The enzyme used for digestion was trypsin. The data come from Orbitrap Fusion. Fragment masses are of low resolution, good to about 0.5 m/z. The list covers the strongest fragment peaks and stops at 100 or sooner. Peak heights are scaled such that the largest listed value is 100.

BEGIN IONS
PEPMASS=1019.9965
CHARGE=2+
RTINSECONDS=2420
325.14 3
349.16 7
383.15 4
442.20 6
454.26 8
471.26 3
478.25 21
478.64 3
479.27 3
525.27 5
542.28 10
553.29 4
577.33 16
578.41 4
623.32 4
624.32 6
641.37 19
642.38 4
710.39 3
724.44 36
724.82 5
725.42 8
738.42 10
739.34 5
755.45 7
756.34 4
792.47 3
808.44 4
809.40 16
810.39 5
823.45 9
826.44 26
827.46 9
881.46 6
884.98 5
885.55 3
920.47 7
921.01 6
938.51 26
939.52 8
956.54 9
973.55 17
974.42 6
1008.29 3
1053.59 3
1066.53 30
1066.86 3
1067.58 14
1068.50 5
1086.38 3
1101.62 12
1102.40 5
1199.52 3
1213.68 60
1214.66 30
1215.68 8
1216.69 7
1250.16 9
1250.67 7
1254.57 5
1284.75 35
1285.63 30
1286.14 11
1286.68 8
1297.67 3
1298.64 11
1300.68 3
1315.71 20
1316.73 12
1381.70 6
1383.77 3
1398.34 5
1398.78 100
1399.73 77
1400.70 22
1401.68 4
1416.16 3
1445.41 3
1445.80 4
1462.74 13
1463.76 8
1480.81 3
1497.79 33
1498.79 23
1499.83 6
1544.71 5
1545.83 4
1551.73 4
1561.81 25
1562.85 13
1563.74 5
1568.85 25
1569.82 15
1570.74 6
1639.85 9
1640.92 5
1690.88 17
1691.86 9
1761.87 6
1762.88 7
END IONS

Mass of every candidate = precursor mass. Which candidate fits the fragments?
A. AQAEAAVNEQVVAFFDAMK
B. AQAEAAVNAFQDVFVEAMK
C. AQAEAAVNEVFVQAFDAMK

Result: B, AQAEAAVNAFQDVFVEAMK. The b and y ion matches total 16 for A, 28 for B and 17 for C.

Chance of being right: 0.99
Interpreted peaks:
y3: 349.16
y4: 478.25
y5: 577.33
y6: 724.44
y7: 823.45
y8: 938.51
y9: 1066.53
y10: 1213.68
y11: 1284.75
y12: 1398.78
y13: 1497.79
y14: 1568.85
y15: 1639.85
y16++: 884.98
b5: 471.26
b6: 542.28
b7: 641.37
b8: 755.45
b9: 826.44
b10: 973.55
b11: 1101.62
b13: 1315.71
b14: 1462.74
b15: 1561.81
b16: 1690.88
b17: 1761.87
y12-NH3: 1381.70
y13-NH3: 1480.81
y14-NH3: 1551.73
b4-NH3: 383.15
b5-NH3: 454.26
b6-NH3: 525.27
b7-H2O: 623.32
b7-NH3: 624.32
b8-NH3: 738.42
b9-H2O: 808.44
b9-NH3: 809.40
b10-NH3: 956.54
b12-NH3: 1199.52
b13-H2O: 1297.67
b13-NH3: 1298.64
b14-NH3: 1445.80
b15-NH3: 1544.71
y5 iso1: 578.41
b7 iso1: 642.38
b8-NH3 iso1: 739.34
b8 iso1: 756.34
b9-NH3 iso1: 810.39
b9 iso1: 827.46
y8 iso1: 939.52
b10 iso1: 974.42
y10 iso1: 1214.66
y11 iso1: 1285.63
b13 iso1: 1316.73
y12 iso1: 1399.73
b14 iso1: 1463.76
y13 iso1: 1498.79
b15-NH3 iso1: 1545.83
b15 iso1: 1562.85
y14 iso1: 1569.82
y15 iso1: 1640.92
b16 iso1: 1691.86
b17 iso1: 1762.88